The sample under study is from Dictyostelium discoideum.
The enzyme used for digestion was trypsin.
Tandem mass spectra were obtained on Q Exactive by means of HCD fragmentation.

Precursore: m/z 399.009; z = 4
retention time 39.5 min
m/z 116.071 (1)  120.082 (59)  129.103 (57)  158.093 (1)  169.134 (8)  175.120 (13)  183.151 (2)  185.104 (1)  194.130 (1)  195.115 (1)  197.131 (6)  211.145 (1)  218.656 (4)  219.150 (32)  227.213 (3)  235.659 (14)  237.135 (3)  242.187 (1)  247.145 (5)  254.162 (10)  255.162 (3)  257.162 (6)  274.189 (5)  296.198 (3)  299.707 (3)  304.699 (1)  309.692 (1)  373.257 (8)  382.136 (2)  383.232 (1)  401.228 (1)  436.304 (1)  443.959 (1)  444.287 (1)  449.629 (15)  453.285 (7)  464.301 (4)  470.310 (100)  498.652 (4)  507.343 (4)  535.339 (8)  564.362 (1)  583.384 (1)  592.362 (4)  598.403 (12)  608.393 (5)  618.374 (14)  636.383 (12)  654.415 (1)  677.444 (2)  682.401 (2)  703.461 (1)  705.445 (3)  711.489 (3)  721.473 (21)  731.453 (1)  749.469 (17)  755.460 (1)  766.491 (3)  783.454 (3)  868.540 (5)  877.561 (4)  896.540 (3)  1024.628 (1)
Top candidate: VFPRPIATLKPVVR
How sure: 0.99
Modifications: none
Matched intensity: 66%
Backbone bonds with an ion: 8 of 13
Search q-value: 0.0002
Source protein: Large ribosomal subunit protein eL13 (rpl13, Q54E20)
Residues: 45-58
Measured neutral mass: 1592.007 Da
Stretches of unproven order: P3-T8
Assignments: 120.082: imm F, 158.093: y1-NH3, 169.134: int PV-CO, 175.120: y1, 183.151: int PI-CO, 197.131: int PV, 211.145: int PI, 219.150: a2, 235.659: y4 2+, 242.187: int LK, 247.145: b2, 254.162: int PR, 257.162: y2-NH3, 274.189: y2, 296.198: int PVV, 299.707: y5 2+, 373.257: y3, 383.232: int PIAT, 401.228: int FPR, 449.629: y12 3+, 453.285: y4-NH3, 464.301: int PRPI, 470.310: y4, 498.652: y13 3+, 535.339: int PRPIA, 598.403: y5, 636.383: int PRPIAT, 711.489: y6